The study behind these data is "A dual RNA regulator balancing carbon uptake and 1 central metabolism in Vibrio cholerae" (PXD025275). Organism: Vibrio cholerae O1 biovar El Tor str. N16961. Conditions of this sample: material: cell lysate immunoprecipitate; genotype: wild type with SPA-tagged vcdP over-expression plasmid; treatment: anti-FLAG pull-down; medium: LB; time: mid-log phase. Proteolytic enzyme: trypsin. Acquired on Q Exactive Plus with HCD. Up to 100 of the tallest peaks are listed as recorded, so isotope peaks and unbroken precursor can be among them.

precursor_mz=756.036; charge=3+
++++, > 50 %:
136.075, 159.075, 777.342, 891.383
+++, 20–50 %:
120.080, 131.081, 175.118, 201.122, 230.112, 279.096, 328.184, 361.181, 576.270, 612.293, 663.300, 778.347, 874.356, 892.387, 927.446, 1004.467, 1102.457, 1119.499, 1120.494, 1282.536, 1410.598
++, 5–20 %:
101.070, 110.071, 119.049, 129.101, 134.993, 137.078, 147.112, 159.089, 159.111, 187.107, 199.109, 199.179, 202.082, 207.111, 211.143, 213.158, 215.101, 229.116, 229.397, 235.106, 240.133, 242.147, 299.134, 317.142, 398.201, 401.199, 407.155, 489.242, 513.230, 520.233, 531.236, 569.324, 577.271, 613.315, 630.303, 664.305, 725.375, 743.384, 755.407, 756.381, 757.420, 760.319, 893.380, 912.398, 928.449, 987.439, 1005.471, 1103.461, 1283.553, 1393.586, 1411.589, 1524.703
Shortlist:
  SAASVDVIIGAYDLNNSSQGER 0.99
Mods: none
Monoisotopic mass: 2265.0873 Da
Backbone bonds with an ion: 16 of 21
Protein match: Trypsin, putative (VC_1200, Q9KSQ6)
Species: Vibrio cholerae
Observed mass: 2265.086 Da
Fragment matches: {"175.118": "y(1)", "361.181": "y(3)", "489.242": "y(4)", "576.270": "y(5)", "663.300": "y(6)", "777.342": "y(7)", "891.383": "y(8)", "1004.467": "y(9)", "1119.499": "y(10)", "1410.598": "y(13)", "159.075": "b(2)", "230.112": "b(3)", "317.142": "b(4)", "531.236": "b(6)", "630.303": "b(7)", "743.384": "b(8)", "760.319": "y(7)-NH3", "874.356": "y(8)-NH3", "987.439": "y(9)-NH3", "1102.457": "y(10)-NH3", "1393.586": "y(13)-NH3", "299.134": "b(4)-H2O", "398.201": "b(5)-H2O", "513.230": "b(6)-H2O", "612.293": "b(7)-H2O", "725.375": "b(8)-H2O", "131.081": "a(2)", "159.111": "internal SV-CO", "187.107": "internal SV", "201.122": "internal DL-CO", "202.082": "internal NS", "207.111": "internal AY-CO", "213.158": "internal VI", "215.101": "internal VD", "229.116": "internal DL", "235.106": "internal AY", "242.147": "internal IGA", "279.096": "internal YD", "328.184": "internal DVI", "401.199": "internal SVDV", "407.155": "internal GAYD", "101.070": "Q immonium", "136.075": "Y immonium", "137.078": "Y immonium isotope", "577.271": "y(5) isotope", "664.305": "y(6) isotope", "778.347": "y(7) isotope", "892.387": "y(8) isotope", "1005.471": "y(9) isotope", "1103.461": "y(10)-NH3 isotope", "1120.494": "y(10) isotope"}